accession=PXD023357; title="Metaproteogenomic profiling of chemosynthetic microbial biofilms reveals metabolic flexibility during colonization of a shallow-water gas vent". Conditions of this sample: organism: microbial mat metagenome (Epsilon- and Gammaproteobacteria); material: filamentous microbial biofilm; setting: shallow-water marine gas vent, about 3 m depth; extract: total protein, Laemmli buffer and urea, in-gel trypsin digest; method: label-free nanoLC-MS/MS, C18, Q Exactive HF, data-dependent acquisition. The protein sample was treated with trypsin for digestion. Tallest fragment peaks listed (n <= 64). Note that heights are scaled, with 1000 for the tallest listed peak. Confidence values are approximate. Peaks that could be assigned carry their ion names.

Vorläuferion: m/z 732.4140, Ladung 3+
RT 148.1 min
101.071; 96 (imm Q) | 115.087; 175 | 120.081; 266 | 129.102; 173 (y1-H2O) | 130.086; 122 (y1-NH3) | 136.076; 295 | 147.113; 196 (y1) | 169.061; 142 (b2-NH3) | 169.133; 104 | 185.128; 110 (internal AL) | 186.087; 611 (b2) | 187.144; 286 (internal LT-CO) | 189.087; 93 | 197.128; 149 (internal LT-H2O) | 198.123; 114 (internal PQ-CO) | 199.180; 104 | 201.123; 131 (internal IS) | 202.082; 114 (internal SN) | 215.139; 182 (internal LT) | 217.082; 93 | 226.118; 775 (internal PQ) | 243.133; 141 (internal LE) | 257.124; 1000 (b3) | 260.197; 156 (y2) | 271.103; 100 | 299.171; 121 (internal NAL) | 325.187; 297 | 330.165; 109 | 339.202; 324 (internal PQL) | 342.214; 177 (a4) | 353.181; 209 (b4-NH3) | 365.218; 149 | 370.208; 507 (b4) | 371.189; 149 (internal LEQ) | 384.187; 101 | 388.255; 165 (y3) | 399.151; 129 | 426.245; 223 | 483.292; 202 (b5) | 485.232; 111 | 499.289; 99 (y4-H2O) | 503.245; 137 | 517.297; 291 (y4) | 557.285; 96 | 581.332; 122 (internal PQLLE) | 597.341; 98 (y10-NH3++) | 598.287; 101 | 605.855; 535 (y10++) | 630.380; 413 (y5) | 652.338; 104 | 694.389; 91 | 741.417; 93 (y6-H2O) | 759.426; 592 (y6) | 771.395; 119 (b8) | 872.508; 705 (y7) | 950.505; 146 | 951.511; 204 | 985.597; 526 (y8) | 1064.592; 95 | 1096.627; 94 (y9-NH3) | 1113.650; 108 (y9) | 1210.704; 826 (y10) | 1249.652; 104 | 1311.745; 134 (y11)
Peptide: ANALISNSLTPQLLELEQIK
Chance of being right: 99%
Mods: none; Precursor error: -0.3 ppm; Explained intensity: 76%; Bond coverage: 16 of 19; Neutral mass: 2194.220 Da; Residues the ladder does not order: A1-N2, S6-S8